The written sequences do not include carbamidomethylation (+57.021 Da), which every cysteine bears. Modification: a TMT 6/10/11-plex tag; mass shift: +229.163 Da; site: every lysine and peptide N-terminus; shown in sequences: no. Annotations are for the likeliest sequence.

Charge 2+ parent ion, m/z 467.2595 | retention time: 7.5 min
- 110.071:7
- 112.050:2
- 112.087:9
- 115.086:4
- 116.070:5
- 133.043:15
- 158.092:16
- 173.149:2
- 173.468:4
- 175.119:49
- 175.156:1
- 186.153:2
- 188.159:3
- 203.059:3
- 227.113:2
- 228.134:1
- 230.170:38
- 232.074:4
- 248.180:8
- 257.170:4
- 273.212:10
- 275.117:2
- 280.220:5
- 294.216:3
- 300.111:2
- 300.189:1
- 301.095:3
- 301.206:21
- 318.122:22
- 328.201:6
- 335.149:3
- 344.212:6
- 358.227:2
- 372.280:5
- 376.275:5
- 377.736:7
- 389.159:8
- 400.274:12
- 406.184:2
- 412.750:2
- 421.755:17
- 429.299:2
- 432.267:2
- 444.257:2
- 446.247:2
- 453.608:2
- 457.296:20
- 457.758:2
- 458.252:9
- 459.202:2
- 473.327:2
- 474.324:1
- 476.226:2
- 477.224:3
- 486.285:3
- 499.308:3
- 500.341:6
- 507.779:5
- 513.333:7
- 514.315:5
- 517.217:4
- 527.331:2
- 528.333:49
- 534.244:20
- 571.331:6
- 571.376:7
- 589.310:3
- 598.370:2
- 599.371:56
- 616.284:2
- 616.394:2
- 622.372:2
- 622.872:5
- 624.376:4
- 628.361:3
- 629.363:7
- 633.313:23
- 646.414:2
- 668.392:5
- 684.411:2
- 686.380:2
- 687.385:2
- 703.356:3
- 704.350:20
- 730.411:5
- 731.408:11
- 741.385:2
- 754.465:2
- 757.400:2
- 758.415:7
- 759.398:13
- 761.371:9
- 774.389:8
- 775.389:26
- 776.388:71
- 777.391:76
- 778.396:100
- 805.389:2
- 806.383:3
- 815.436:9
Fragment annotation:
175.12  y(1)
335.15  y(2)
406.18  y(3)
477.22  y(4)
534.24  y(5)
633.31  y(6)
301.21  b(1)
400.27  b(2)
457.30  b(3)
528.33  b(4)
599.37  b(5)
759.40  b(6)
158.09  y(1)-NH3
318.12  y(2)-NH3
389.16  y(3)-NH3
517.22  y(5)-NH3
616.28  y(6)-NH3
741.39  b(6)-H2O
273.21  a(1)
372.28  a(2)
429.30  a(3)
500.34  a(4)
571.38  a(5)
731.41  a(6)
458.25  precursor-H2O^2
228.13  internal-VGA
112.09  imm R-NH3
133.04  imm C(cam)
230.17  cleaved tag
Possible sequences:
#1 AVGAACR | confident, 99%
PTMs: only the fixed ones
Elemental formula: C35[13C]4H69N12[15N]O11S
Theoretical neutral mass: 932.5065 Da
Intensity explained: 45%
Bond coverage: 6 of 6
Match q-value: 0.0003
From protein: Uncharacterized protein (CTHT_0011900, G0S106)
Species: Chaetomium thermophilum
Observed mass: 932.504 Da
Order not fixed by the main ion series: none

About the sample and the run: Organism: Thermochaetoides thermophila. Enzyme used for proteolysis: trypsin. Mass spectrometer: Q Exactive Plus. Fragmentation method: HCD.